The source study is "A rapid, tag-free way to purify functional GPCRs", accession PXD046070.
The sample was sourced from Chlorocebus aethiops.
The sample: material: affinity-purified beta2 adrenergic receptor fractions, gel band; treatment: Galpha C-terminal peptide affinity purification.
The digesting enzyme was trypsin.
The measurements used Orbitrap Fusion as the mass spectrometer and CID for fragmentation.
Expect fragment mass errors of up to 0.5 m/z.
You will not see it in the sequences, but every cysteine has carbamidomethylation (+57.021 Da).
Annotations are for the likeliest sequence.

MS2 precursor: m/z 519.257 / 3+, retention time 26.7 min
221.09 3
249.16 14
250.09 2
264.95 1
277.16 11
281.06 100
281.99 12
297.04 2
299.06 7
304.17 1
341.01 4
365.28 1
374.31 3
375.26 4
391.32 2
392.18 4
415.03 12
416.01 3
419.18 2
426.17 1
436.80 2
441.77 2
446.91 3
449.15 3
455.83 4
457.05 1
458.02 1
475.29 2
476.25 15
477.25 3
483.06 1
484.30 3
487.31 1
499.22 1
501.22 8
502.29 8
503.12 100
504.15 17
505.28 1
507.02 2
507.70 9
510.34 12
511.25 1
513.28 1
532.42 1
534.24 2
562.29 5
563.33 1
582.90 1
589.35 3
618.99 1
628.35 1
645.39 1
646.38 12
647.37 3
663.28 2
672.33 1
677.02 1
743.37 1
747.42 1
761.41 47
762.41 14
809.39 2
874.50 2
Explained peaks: y5 = 475.29, b8^2 = 484.30, y6 = 589.35, y7 or b5 = 646.38
Likeliest peptide: FDHVFYTGNTAVGK
Conf.: high
PTMs: none | Calculated mass: 1554.7467 Da | Intensity explained: 4% | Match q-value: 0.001 | Measured neutral mass: 1554.749 Da